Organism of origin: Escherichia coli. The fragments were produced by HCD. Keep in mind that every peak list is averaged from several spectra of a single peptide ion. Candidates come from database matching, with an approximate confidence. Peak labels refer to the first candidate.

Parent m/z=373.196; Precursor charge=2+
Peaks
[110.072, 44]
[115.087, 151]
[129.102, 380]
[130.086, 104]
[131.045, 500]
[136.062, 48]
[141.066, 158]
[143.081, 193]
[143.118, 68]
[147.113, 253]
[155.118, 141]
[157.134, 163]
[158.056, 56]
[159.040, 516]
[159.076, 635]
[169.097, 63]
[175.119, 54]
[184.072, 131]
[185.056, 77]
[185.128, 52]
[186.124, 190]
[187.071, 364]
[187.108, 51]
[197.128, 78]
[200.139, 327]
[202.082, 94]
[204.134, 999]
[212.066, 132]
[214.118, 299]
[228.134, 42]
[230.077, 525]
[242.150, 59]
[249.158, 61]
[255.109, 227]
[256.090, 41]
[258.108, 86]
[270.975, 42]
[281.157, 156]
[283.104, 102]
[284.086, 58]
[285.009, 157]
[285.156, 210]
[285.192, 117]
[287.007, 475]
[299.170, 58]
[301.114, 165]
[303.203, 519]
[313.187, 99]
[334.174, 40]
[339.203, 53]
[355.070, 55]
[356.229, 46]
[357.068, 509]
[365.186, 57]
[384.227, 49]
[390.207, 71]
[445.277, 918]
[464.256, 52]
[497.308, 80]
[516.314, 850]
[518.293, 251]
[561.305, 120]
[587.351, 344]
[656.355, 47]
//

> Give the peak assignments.
115.087  AA-CO internal
129.102  y1-H2O
130.086  y1-NH3
131.045  a1
143.081  AA internal
147.113  y1
159.040  b1
186.124  y2-H2O
187.108  y2-NH3
202.082  a2
204.134  y2
212.066  b2-H2O
214.118  AAA internal
228.134  AVG internal
230.077  b2
242.150  AAV internal
283.104  b3-H2O
285.156  AAAA internal
285.192  y3-H2O
299.170  AAVG internal
301.114  b3
303.203  y3
313.187  AAAV internal
356.229  y4-H2O
445.277  y5
516.314  y6
587.351  y7

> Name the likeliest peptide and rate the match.
(carb)-DAAAAVGK
ID confidence: almost certain

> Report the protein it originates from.
Large ribosomal subunit protein uL18 (rplR, P0C018), residues 69 to 76.